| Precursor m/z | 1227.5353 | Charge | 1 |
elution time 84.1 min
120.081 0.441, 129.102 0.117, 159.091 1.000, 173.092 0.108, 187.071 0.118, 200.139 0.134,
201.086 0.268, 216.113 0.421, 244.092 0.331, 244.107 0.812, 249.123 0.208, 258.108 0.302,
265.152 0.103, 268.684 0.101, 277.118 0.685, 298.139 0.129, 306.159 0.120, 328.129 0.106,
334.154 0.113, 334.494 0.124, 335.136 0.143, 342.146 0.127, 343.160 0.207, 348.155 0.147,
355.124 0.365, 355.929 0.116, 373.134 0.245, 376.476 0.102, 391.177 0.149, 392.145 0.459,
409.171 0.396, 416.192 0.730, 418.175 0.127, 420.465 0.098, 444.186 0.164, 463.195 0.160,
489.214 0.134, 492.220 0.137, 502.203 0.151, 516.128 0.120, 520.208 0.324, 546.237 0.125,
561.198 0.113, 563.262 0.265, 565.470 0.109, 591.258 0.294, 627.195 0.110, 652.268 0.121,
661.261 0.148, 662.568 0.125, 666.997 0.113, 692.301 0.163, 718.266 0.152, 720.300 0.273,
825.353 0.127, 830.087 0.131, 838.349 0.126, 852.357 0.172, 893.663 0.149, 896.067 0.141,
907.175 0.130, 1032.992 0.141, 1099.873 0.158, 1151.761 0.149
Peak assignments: 265.152 [y2] | 201.086 [b2] | 258.108 [b3] | 444.186 [b4] | 591.258 [b5] | 720.300 [b6] | 173.092 [a2] | 416.192 [a4] | 563.262 [a5] | 692.301 [a6] | 343.160 [int DQV] | 355.124 [int EDQ-18] | 373.134 [int EDQ] | 391.177 [int GWF] | 392.145 [int FED] | 463.195 [int WFE] | 120.081 [imm. F] | 159.091 [imm. W]
Sequence: AEGWFEDQVF [confident, 99%]
Modifications: none; Chemical formula: C58H74N12O18; Mass error: +2.9 ppm; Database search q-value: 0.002; Order not shown by the fragments: A1-E2, D7-Q8, V9-F10

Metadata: The sample was sourced from Homo sapiens. Recorded for this sample: strain: C8166; material: T cell line cells; treatment: HIV-1 IIIB infection; extract: HLA class I-bound peptides (W6/32 immunoprecipitation). Measurement was carried out with no protease digestion. Tandem mass spectra were obtained on Orbitrap Fusion Lumos.